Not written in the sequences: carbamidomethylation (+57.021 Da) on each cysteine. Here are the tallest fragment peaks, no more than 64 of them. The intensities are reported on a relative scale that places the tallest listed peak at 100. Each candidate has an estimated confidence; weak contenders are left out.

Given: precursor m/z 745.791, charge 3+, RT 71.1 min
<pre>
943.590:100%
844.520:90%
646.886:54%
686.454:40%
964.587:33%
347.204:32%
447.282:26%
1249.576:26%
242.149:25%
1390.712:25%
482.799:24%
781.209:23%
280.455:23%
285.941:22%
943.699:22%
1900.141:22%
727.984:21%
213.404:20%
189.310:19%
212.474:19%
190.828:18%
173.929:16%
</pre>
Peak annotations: y3 +TAR = 347.204, y6 +LLL = 686.454, y8 +SA = 844.520, y9 +V = 943.590, b8^2 = 447.282, b9 +A = 964.587, b9^2 = 482.799, b12^2 +TNL = 646.886
First choice: ILRVTPVNATNLVSALLLTAR
How sure: 90%
Modified residues: none; Chemical formula: C100H179N29O28; Theoretical neutral mass: 2234.3474 Da; Intensity explained: 57%; Bond coverage: 6 of 20; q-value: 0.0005; From protein: Acyltransferase plsB1 (MSMEI_4586, I7FQL6); Position in protein: 473-493; Organism: Mycolicibacterium smegmatis; Measured neutral mass: 2234.351 Da; Order not fixed by the main ion series: I1-N8, T10-L12, S14-A15, T19-R21

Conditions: Sample origin: Mycolicibacterium smegmatis. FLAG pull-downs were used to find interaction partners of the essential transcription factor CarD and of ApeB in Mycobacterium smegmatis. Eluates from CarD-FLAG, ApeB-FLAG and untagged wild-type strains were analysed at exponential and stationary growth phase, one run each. The peptides come from proteins digested with trypsin. MS instrument: Orbitrap Fusion Lumos | fragmentation: HCD.